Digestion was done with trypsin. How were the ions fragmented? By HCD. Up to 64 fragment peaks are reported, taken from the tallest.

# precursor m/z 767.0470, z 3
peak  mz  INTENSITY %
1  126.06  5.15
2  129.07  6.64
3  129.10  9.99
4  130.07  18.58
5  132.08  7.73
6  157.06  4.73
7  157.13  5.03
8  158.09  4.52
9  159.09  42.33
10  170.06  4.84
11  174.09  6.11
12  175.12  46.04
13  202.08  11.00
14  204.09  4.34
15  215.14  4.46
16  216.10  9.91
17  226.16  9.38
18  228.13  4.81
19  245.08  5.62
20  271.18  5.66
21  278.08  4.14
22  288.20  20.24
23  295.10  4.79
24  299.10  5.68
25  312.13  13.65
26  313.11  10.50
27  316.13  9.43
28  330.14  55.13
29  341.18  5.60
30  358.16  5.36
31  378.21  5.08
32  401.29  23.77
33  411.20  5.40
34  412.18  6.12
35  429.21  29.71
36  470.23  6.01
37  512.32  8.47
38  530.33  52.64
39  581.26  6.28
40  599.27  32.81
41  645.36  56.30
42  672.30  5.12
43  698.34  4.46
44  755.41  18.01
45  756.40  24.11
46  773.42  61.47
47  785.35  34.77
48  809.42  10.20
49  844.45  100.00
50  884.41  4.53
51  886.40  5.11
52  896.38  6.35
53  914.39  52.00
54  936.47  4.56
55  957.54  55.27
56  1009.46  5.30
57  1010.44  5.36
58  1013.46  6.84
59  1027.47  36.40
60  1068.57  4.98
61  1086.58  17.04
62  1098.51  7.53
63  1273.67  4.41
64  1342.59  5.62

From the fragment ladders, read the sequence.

Precursor m/z 767.0470, charge 3+, neutral mass 2298.119 Da.

Here is the y series, read from the C-terminus and starting from water plus a proton (19.018):
y1 175.12: +156.10 = R
y2 288.20: +113.08 = L/I
y3 401.29: +113.09 = L/I
y4 530.33: +129.04 = a gap consistent with E
y5 645.36: +115.03 = D
y6 773.42: +128.06 = Q
y7 844.45: +71.03 = A
y8 957.54: +113.09 = L/I
y9 1086.58: +129.04 = E
From the last y ion up to MH+: 1212.55 = a gap, not read here

b series | from N-terminus | start H+ (1.007):
b2 202.08: +201.07 = maybe N + S; order not shown
b3 330.14: +128.06 = Q
b4 429.21: +99.07 = V
b(n) 1027.47: +598.26 = a gap, not read here
b(n) 1342.59: +315.12 = maybe E + W; order not shown

Given the precursor mass, the b ion at 1027.47 and the y ion at 1086.58 break bonds that are 186.08 apart: W

The steps fix {201.07}QV{598.26}WELAQD{129.04}LLR, where a mass stands for residues that they leave open. Read L as L or I.

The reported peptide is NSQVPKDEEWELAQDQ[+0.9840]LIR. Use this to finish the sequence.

201.07: NS, 201.075 by calculation
598.26: PKDEE, 598.260 by calculation
129.04: Q[+0.9840], 129.043 by calculation
Its calculated mass is 2298.113 Da, and the precursor gives 2298.119.

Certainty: near certain
Explained peaks: 175.12 = y1, 288.20 = y2, 401.29 = y3, 530.33 = y4, 645.36 = y5, 773.42 = y6, 844.45 = y7, 957.54 = y8, 1086.58 = y9, 202.08 = b2, 330.14 = b3, 429.21 = b4, 1027.47 = b9, 1342.59 = b11, 158.09 = y1-NH3, 271.18 = y2-NH3, 512.32 = y4-H2O, 755.41 = y6-H2O, 756.40 = y6-NH3, 378.21 = y6-H2O++, 1068.57 = y9-H2O, 312.13 = b3-H2O, 313.11 = b3-NH3, 411.20 = b4-H2O, 412.18 = b4-NH3, 1009.46 = b9-H2O, 1010.44 = b9-NH3, 174.09 = a2, 216.10 = internal SQ, 226.16 = internal PK, 228.13 = internal QV, 245.08 = internal DE, 316.13 = internal EW, 341.18 = internal PKD, 358.16 = internal DQ[+0.9840]L, 470.23 = internal PKDE, 599.27 = internal PKDEE, 785.35 = internal PKDEEW, 159.09 = imm. W